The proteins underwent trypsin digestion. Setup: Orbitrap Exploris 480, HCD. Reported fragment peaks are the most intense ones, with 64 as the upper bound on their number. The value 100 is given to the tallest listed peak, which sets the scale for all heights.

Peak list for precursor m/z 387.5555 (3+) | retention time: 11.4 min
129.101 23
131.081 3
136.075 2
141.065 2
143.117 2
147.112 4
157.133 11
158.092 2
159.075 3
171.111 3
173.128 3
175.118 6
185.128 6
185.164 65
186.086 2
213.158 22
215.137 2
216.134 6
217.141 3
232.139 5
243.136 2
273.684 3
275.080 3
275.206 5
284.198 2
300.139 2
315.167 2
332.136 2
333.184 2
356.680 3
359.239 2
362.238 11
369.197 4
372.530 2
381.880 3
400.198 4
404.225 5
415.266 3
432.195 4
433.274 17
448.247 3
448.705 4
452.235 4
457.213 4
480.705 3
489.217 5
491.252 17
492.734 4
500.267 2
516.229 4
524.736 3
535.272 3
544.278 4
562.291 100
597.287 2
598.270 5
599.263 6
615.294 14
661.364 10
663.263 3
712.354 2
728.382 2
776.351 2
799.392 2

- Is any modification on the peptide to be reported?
  No modifications to list.

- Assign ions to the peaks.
  y(1)-H2O+: 129.101
y(1)+: 147.112
y(4)++: 217.141
y(5)++: 273.684
y(2)+: 275.206
y(3)+: 362.238
precursor-NH3+++: 381.880
y(4)-H2O+: 415.266
y(4)+: 433.274
b(4)+: 500.267
b(5)-H2O+: 597.287
b(5)-NH3+: 598.270
b(5)+: 615.294
b(6)+: 728.382

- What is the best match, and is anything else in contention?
  KLEEDLASKK 99%

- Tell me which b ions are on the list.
  b4, b5 and b6.

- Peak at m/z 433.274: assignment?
  mz=433.274; ion=y(4)+; description=the last 4 residues (ASKK), charge 1+

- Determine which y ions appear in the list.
  y1, y2, y3, y4 and y5.